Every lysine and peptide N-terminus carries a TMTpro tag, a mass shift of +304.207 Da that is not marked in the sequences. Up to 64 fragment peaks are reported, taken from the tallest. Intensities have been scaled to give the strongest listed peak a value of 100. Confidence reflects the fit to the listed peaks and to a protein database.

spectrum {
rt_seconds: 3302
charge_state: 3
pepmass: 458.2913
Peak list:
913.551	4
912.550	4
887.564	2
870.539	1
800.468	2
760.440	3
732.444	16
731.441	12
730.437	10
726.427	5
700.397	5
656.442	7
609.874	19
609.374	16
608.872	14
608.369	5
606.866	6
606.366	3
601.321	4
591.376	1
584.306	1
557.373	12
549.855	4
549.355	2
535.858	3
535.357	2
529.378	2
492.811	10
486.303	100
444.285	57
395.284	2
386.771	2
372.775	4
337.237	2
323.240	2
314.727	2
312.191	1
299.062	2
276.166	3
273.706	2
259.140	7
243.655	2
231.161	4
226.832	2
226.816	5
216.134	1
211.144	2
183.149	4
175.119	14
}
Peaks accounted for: [(175.119, "y1 +R"), (276.166, "y2 +T"), (486.303, "y4 +PI"), (243.655, "y4^2+"), (700.397, "y6 +VD"), (912.550, "y8 +LV"), (231.161, "b1^2+ +R"), (337.237, "b3^2+ +LV"), (386.771, "b4^2+ +V"), (887.564, "b5 +D"), (444.285, "b5^2+"), (492.811, "b6^2+ +P"), (549.355, "b7^2+ +I"), (259.140, "y2-NH3"), (584.306, "y5-NH3"), (557.373, "b2-NH3"), (656.442, "b3-NH3"), (870.539, "b5-NH3"), (183.149, "int. PI-CO"), (211.144, "int. PI"), (312.191, "int. PIT")]
Candidate peptides: {"RLVVDPITR": 0.99}
Modified residues: only the fixed ones
Precursor mass error: -0.1 ppm
Bond coverage: 7 of 8
Observed mass: 1371.852 Da
Residues whose order the peaks leave open: L2-V3

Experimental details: Protease used: trypsin. The spectra were recorded on Orbitrap Fusion Lumos.